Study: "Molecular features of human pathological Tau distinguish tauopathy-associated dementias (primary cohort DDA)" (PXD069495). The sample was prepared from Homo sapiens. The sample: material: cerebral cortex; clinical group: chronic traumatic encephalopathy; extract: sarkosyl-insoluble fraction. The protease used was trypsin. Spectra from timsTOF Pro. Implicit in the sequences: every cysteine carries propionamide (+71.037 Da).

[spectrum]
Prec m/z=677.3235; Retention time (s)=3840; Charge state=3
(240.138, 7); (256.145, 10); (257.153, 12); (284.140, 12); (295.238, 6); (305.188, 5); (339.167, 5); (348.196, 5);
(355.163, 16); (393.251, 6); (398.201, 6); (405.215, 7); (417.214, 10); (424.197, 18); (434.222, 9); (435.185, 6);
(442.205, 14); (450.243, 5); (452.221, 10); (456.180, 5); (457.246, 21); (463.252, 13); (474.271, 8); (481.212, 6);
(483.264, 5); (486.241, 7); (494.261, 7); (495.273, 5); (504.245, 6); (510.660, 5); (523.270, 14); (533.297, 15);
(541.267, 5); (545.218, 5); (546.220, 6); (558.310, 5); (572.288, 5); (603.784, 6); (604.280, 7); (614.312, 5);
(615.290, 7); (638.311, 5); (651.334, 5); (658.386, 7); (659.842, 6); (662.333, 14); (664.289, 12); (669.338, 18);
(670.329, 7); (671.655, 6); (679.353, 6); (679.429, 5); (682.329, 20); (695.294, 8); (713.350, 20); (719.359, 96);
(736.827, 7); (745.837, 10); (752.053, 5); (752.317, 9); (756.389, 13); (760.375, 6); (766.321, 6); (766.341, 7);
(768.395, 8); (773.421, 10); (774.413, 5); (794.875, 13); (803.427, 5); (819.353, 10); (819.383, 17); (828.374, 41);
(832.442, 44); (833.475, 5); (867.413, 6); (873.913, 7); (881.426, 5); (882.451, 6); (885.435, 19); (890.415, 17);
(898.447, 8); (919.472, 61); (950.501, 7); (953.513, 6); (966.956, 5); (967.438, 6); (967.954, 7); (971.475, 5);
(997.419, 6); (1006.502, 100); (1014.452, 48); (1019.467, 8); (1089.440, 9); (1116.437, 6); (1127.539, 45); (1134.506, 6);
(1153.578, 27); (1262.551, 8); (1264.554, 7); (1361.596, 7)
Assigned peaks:
  256.145 a_2
  284.140 b_2
  393.251 y_3
  424.197 b_4-H2O
  442.205 b_4
  523.270 b_5-H2O
  541.267 b_5
  651.334 b_6-H2O
  669.338 b_6
  671.655 p-NH3^3+
  682.329 y_5
  736.827 y_12-NH3^2+
  768.395 b_7
  794.875 y_13^2+
  819.353 b_14^2+
  819.383 y_6
  873.913 y_15^2+
  890.415 y_7
  966.956 y_16^2+
  1019.467 y_8
  1262.551 y_10
  1361.596 y_11
Proposed sequence: PWGTVQVENEAHCDFVK (99%)
Modified residues: only the fixed ones | Elemental formula: C90H132N24O28S | Monoisotopic mass: 2028.9364 Da | Precursor mass error: +6.1 ppm | Backbone bonds with an ion: 11 of 16 | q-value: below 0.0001 | Species: Homo sapiens